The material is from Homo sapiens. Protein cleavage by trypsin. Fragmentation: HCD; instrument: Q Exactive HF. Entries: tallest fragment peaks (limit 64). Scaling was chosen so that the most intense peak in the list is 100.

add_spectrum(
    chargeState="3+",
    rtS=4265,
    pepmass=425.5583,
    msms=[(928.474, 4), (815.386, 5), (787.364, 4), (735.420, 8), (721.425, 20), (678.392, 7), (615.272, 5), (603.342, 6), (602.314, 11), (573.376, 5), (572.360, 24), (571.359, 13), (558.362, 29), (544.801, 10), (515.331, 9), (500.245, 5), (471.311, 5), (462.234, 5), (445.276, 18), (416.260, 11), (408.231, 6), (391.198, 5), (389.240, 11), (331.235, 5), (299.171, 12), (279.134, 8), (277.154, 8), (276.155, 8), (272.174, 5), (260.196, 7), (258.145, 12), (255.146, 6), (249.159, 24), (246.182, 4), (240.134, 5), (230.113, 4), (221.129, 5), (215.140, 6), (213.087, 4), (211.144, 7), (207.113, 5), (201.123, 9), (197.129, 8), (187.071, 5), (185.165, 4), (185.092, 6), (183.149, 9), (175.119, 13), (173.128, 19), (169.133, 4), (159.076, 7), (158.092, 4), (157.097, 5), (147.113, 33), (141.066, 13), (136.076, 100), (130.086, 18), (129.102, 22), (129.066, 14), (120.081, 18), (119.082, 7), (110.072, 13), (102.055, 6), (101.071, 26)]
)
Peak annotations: 147.113 y1, 129.102 y1-H2O, 130.086 y1-NH3, 258.145 y2-H2O, 602.314 y10²⁺, 389.240 y3, 544.801 y9²⁺, 276.155 y2, 159.076 a2, 102.055 immonium E, 187.071 b2, 787.364 b7
ID: AN[Deamidated]DRLDTVLEK - high, 99%
Mods: deamidation on N2
Elemental formula: C53H91N15O21
Calculated mass: 1273.6514 Da
Precursor mass error: +1.3 ppm
Protein's organism: Homo sapiens
Observed mass: 1273.653 Da
Residues whose order the peaks leave open: D3-T7